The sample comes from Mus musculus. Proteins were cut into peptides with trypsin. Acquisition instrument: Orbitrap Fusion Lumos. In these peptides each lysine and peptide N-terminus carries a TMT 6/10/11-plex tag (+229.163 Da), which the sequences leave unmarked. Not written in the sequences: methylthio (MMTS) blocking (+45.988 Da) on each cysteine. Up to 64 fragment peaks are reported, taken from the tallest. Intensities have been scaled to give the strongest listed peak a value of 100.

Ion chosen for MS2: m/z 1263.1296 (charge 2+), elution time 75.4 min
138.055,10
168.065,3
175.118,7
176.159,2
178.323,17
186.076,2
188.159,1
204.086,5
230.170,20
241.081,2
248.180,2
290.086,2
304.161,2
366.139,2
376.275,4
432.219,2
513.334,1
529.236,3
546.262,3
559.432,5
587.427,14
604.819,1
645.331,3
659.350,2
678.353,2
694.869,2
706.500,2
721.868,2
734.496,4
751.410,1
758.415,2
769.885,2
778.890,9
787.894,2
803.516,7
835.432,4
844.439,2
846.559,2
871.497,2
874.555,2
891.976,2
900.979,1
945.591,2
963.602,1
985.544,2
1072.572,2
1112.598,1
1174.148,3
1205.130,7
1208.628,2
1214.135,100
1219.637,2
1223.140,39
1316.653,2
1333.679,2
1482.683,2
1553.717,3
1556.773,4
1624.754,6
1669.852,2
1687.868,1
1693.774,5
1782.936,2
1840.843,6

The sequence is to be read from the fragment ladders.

With m/z 1263.1296 and charge 2+, the precursor has a neutral mass of 2524.245 Da.

With water plus a proton (19.018) as the starting point, the y ladder from the C-terminus reads:
y1 175.118: +156.100 = R
y2 304.161: +129.043 = E
y3 432.219: +128.058 = Q
y4 546.262: +114.043 = N
y5 645.331: +99.069 = V
y6 758.415: +113.084 = L/I
y7 871.497: +113.082 = L/I
y8 985.544: +114.047 = N
y9 1072.572: +87.028 = S
y10 1219.637: +147.065 = F
y11 1333.679: +114.042 = N
y12 1482.683: +149.004 = C(+45.99)
y13 1553.717: +71.034 = A
y14 1624.754: +71.037 = A
Last y ion to whole peptide (MH+): 900.50 = a gap, not read here

b ladder (N-terminus first), start = proton (1.007):
b1 587.427: +586.420 = K(+229.16) with the terminal +229.16
b2 734.496: +147.069 = F

Joining the ladders at b 734.496 and y 1624.754: 167.01 = S(+79.97)

This spectrum was matched to KFS(+79.97)AACNFSNILVNQER, which has a computed mass of 2524.237 Da. These steps cannot tell L from I.

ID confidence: confident, 99%
Peaks accounted for: 175.118 -> y1, 230.170 -> intact tag, 304.161 -> y2, 432.219 -> y3, 529.236 -> y4-NH3, 546.262 -> y4, 559.432 -> a1, 587.427 -> b1, 645.331 -> y5, 678.353 -> b8-H3PO4(2+), 706.500 -> a2, 721.868 -> b9-H3PO4(2+), 734.496 -> b2, 758.415 -> y6, 778.890 -> b10-H3PO4(2+), 803.516 -> b3-H3PO4, 835.432 -> b11-H3PO4(2+), 871.497 -> y7, 874.555 -> b4-H3PO4, 891.976 -> b12-H3PO4(2+), 945.591 -> b5-H3PO4, 985.544 -> y8, 1072.572 -> y9, 1208.628 -> b7-H3PO4, 1214.135 -> precursor-H3PO4(2+), 1219.637 -> y10, 1316.653 -> y11-NH3, 1333.679 -> y11, 1482.683 -> y12, 1553.717 -> y13, 1556.773 -> b10-H3PO4, 1624.754 -> y14, 1669.852 -> b11-H3PO4, 1693.774 -> y15-H3PO4, 1782.936 -> b12-H3PO4, 1840.843 -> y16-H3PO4